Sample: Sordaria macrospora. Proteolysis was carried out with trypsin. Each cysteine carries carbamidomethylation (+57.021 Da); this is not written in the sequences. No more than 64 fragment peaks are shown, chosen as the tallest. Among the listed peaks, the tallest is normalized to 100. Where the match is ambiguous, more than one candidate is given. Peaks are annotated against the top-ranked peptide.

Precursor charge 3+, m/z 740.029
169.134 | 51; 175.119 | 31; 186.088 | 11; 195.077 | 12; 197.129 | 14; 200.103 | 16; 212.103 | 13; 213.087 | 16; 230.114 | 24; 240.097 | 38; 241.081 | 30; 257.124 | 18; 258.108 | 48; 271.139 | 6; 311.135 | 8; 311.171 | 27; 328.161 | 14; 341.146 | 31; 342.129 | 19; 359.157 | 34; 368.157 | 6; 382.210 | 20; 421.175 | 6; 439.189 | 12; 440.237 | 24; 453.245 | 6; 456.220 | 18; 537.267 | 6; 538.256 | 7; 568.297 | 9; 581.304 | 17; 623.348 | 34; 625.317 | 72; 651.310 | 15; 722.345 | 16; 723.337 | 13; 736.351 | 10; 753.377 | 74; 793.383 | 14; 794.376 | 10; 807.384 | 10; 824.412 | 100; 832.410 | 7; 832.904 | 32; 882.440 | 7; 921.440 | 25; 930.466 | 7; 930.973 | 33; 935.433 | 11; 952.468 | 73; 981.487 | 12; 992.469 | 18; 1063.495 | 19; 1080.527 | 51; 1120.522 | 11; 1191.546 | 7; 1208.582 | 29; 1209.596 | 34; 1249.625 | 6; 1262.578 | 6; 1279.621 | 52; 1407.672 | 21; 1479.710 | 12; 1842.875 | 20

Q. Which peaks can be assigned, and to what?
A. 175.12 y1, 440.24 y3, 568.30 y4, 625.32 y5, 753.38 y6, 824.41 y7, 952.47 y8, 1080.53 y9, 1208.58 y10, 1279.62 y11, 1407.67 y12, 832.41 y15^2+, 930.47 y17^2+, 258.11 b2, 359.16 b3, 736.35 y6-NH3, 807.38 y7-NH3, 935.43 y8-NH3, 1063.50 y9-NH3, 1191.55 y10-NH3, 1842.88 y17-NH3, 240.10 b2-H2O, 241.08 b2-NH3, 341.15 b3-H2O, 342.13 b3-NH3, 439.19 b4-NH3, 537.27 b5-H2O, 538.26 b5-NH3, 651.31 b6-H2O, 722.35 b7-H2O, 723.34 b7-NH3, 793.38 b8-H2O, 794.38 b8-NH3, 921.44 b9-H2O, 992.47 b10-H2O, 1120.52 b11-H2O, 230.11 a2, 169.13 int PV-CO, 186.09 int NA, 197.13 int PV, 200.10 int AQ, 257.12 int QQ, 271.14 int AAQ, 311.17 int PVN, 328.16 int QAQ, 382.21 int PVNA, 453.25 int PVNAA, 456.22 int QAQQ, 581.30 int PVNAAQ

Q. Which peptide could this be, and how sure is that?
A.
* QETPVNAAQAQQQAQGQQHR (prob. 99%)